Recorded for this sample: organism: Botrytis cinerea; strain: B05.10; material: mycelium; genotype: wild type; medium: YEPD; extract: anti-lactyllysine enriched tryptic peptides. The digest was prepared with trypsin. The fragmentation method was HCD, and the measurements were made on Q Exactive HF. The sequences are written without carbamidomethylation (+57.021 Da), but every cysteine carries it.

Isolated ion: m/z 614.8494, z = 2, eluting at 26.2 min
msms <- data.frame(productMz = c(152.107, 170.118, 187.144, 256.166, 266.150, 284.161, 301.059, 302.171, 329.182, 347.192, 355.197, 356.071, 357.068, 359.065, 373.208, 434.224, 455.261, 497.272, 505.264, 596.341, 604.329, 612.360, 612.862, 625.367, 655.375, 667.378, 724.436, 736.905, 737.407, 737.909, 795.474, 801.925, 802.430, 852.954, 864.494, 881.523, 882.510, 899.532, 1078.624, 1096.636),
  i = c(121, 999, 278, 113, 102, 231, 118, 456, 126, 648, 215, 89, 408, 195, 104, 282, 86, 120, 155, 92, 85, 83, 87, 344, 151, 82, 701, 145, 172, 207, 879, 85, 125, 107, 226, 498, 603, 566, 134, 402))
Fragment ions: y2 +K(hib)N 347.192, y3 +S 434.224, y4 +A 505.264, y5 +V 604.329, b5 455.261, b7 +GL 625.367, b8 +V 724.436, b9 +A 795.474, b10 +S 882.510, b11 +K(hib) 1096.636, y2-H2O 329.182, b10-H2O 864.494, b11-H2O 1078.624, int SK(hib)-H2O 284.161, int SK(hib) 302.171, int ASK(hib)-H2O 355.197, int ASK(hib) 373.208, int PSAAGL 497.272
Proposed sequence: KPSAAGLVASK(hib)N, probability 0.90
Chemical formula: C53H93N15O18; Share of listed intensity explained: 55%; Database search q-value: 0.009; Peptide ends: one end was not made by the enzyme; Residues the ladder does not order: K1-A5, G6-L7